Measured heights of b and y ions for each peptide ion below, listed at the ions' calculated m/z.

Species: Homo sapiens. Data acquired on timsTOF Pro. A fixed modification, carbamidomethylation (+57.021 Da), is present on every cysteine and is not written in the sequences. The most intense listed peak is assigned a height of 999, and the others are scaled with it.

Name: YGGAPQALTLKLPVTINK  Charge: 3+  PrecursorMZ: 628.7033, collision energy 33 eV
261.156 (605) [y2]
278.114 (502) [b3]
349.151 (422) [b4]
374.240 (314) [y3]
456.797 (525) [y8++]
475.287 (428) [y4]
574.262 (365) [b6]
655.924 (422) [y12++]
671.409 (514) [y6]
719.953 (394) [y13++]
768.480 (571) [y14++]
784.493 (400) [y7]
803.998 (297) [y15++]
832.509 (474) [y16++]
861.020 (999) [y17++]
912.588 (480) [y8]
1025.672 (137) [y9]
1126.719 (114) [y10]
1239.803 (314) [y11]

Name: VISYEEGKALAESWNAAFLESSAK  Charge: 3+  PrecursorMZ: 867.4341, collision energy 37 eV
392.214 (462) [y4]
521.257 (726) [y5]
592.298 (424) [b5]
634.341 (401) [y6]
645.832 (764) [b12++]
689.348 (659) [b13++]
720.344 (76) [y13++]
721.340 (250) [b6]
755.862 (318) [y14++]
778.362 (939) [b7]
781.409 (318) [y7]
782.388 (636) [b14++]
839.410 (999) [b15++]
852.446 (553) [y8]
874.928 (416) [b16++]
911.970 (484) [y17++]
923.483 (401) [y9]
977.494 (257) [b9]
1037.526 (553) [y10]
1040.523 (704) [b19++]
1069.524 (76) [y20++]
1090.578 (651) [b10]
1151.055 (462) [y21++]
1161.615 (318) [b11]
1194.571 (726) [y22++]
1223.605 (560) [y11]
1251.113 (409) [y23++]

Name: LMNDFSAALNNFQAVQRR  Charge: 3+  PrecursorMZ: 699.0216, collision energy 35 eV
245.132 (689) [b2]
359.175 (641) [b3]
379.225 (586) [y6++]
558.347 (730) [y4]
694.381 (613) [y12++]
737.897 (999) [y13++]
811.432 (875) [y14++]
868.945 (517) [y15++]
925.966 (69) [y16++]

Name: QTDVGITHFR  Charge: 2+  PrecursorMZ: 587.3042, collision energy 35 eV
345.140 (461) [b3]
459.246 (491) [y3]
560.294 (719) [y4]
673.378 (415) [y5]
730.399 (999) [y6]
829.468 (327) [y7]
852.421 (111) [b8]
944.495 (625) [y8]
1045.542 (356) [y9]